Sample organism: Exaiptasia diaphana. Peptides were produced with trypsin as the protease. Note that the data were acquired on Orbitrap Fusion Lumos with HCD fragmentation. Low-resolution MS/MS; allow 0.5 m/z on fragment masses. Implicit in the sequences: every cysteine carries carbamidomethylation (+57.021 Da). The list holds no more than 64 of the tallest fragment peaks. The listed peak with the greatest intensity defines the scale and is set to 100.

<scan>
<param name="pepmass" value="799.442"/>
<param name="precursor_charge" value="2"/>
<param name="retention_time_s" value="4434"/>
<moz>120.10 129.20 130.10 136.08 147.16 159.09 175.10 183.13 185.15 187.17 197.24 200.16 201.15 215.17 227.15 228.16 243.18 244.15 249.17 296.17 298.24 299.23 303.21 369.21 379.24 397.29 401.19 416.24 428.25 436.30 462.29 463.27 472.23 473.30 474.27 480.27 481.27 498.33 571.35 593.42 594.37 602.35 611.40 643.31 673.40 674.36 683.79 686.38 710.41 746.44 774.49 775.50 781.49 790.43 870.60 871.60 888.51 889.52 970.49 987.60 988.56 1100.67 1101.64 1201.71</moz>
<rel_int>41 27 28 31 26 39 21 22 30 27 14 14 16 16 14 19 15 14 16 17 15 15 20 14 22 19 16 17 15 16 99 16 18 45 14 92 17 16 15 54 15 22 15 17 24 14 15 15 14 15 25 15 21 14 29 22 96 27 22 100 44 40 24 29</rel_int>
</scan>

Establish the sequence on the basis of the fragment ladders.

The neutral mass is 1596.869 Da for the 2+ precursor at m/z 799.442.

y ions, from the C-terminus, starting at water plus a proton (19.018):
y1 147.16: +128.14 = K/Q
y ion 303.21: +156.05 = tentatively R, or G + V, order unknown
y ion 416.24: +113.03 = L/I
y ion 473.30: +57.06 = G
y ion 602.35: +129.05 = E
y ion 673.40: +71.05 = A
y ion 774.49: +101.09 = T
y ion 888.51: +114.02 = N
y ion 987.60: +99.09 = V
y ion 1100.67: +113.07 = L/I
y ion 1201.71: +101.04 = T
Step from the final y ion to the whole peptide (MH+): 396.17 = a stretch that the mass alone does not identify

b ions, from the N-terminus, starting at a proton (1.007):
b ion 296.17: +295.16 = a stretch that the mass alone does not identify
b ion 397.29: +101.12 = T
b ion 498.33: +101.04 = T
b ion 611.40: +113.07 = L/I
b ion 710.41: +99.01 = V

Result: <295.16>TTLVNTAEGL<156.05>(K/Q), incomplete where a mass is shown. L is written for L/I.

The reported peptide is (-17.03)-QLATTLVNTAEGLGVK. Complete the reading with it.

Gap 295.16 -> (-17.03)-QLA (295.153)
Gap 156.05 -> GV (156.090)
The whole peptide comes to 1596.872 Da, against 1596.869 measured.

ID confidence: confident, 99%
Peak identities:
  129.20 y1-H2O
  130.10 y1-NH3
  147.16 y1
  197.24 a2
  228.16 y2-H2O
  296.17 b3
  303.21 y3
  369.21 a4
  379.24 b4-H2O
  397.29 b4
  416.24 y4
  473.30 y5
  474.27 y5 M+1
  480.27 b5-H2O
  498.33 b5
  593.42 b6-H2O
  602.35 y6
  611.40 b6
  673.40 y7
  710.41 b7
  774.49 y8
  775.50 y8 M+1
  790.43 precursor-H2O++
  888.51 y9
  889.52 y9 M+1
  987.60 y10
  988.56 y10 M+1
  1100.67 y11
  1101.64 y11 M+1
  1201.71 y12